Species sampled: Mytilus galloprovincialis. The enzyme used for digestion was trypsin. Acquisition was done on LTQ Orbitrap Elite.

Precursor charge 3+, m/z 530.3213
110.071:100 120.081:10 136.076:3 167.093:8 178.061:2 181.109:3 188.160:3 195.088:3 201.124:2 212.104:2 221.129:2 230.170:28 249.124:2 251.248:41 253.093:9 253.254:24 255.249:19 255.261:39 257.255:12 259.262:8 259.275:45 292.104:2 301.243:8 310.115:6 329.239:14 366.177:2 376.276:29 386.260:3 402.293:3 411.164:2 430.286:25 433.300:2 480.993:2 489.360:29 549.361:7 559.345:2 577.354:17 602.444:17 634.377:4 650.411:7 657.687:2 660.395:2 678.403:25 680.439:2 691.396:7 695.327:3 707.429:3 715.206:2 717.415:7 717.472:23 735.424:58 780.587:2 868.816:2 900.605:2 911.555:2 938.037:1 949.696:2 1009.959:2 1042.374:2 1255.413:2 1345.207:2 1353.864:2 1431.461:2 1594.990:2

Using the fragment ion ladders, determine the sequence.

Converting the precursor at m/z 530.3213 (3+) to neutral mass gives 1587.942 Da.

Starting from water plus a proton (19.018), the y series reads from the C-terminus:
y1 376.276: +357.258 = K(+229.16)
y2 489.360: +113.084 = L/I
y3 602.444: +113.084 = L/I
y4 717.472: +115.028 = D
y6 911.555: +194.083 = a gap (could be G + H, in either order)
Gap from the last y ion to MH+: 677.39 = a gap of unknown composition

Beginning at a proton (1.007), read the b ions from the N-terminus:
b1 329.239: +328.232 = V with the terminal +229.16
b2 430.286: +101.047 = T
b3 577.354: +147.068 = F
b4 678.403: +101.049 = T
b5 735.424: +57.021 = G

Joining the ladders at b 735.424 and y 717.472: 137.06 = H

It matches (+229.16)-VTFTGHDILK(+229.16), which is 1587.939 Da by calculation. Telling L from I takes more than these masses.

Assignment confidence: 0.99
Fragment ions:
imm. H	110.071
b5+	735.424
y2+	489.360
y1+	376.276
whole tag	230.170
b4+	678.403
b2+	430.286
y4+	717.472
y3+	602.444
b3+	577.354
b1+	329.239
imm. F	120.081
int. HD	253.093
a1+	301.243
int. GH-CO	167.093
a4+	650.411
a3+	549.361
b5-H2O+	717.415
int. GHD	310.115
int. GH	195.088
a5+	707.429
a2+	402.293
b3-H2O+	559.345
int. TF-CO	221.129
y6+	911.555
b4-H2O+	660.395
int. TGHD	411.164
int. TF	249.124
int. HDI	366.177